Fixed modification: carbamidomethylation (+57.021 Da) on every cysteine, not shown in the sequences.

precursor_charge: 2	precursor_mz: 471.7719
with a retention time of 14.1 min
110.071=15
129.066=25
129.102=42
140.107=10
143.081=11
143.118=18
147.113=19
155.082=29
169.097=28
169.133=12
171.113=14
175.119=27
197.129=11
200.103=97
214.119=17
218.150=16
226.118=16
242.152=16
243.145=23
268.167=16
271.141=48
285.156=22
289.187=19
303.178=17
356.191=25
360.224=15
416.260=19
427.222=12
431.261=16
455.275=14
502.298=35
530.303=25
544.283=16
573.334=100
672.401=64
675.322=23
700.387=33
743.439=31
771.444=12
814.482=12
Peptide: GAAAVAAAAAAK
Probability: 99%
Mods: none | Calculated monoisotopic mass: 941.5294 Da | Error: -0.2 ppm | Bond coverage: 10 of 11 | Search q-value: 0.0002 | Source protein: Large ribosomal subunit protein eL14 (RPL14, Q3T0U2) | Species: Bos taurus | Precursor neutral mass: 941.529 Da | Order not shown by the fragments: G1-A2
Explained peaks:
110.071=15 unassigned
129.066=25 b2
129.102=42 y1-18
140.107=10 unassigned
143.081=11 int AA
143.118=18 int AV-28
147.113=19 y1
155.082=29 unassigned
169.097=28 unassigned
169.133=12 unassigned
171.113=14 int AV
175.119=27 unassigned
197.129=11 unassigned
200.103=97 b3
214.119=17 int AAA
218.150=16 y2
226.118=16 unassigned
242.152=16 int AAV
243.145=23 a4
268.167=16 unassigned
271.141=48 b4
285.156=22 int AAAA
289.187=19 y3
303.178=17 unassigned
356.191=25 unassigned
360.224=15 y4
416.260=19 unassigned
427.222=12 unassigned
431.261=16 y5
455.275=14 unassigned
502.298=35 y6
530.303=25 unassigned
544.283=16 unassigned
573.334=100 y7
672.401=64 y8
675.322=23 unassigned
700.387=33 unassigned
743.439=31 y9
771.444=12 unassigned
814.482=12 y10

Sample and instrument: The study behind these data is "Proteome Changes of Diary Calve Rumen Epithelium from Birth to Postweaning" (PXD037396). Source species: Bos taurus. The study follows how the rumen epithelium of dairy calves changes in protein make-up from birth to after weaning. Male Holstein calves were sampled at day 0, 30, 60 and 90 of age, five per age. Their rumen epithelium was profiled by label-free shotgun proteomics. Recorded for this sample: strain: Holstein; material: rumen epithelium. Protease: trypsin. Spectra from Q Exactive HF, fragmentation method HCD.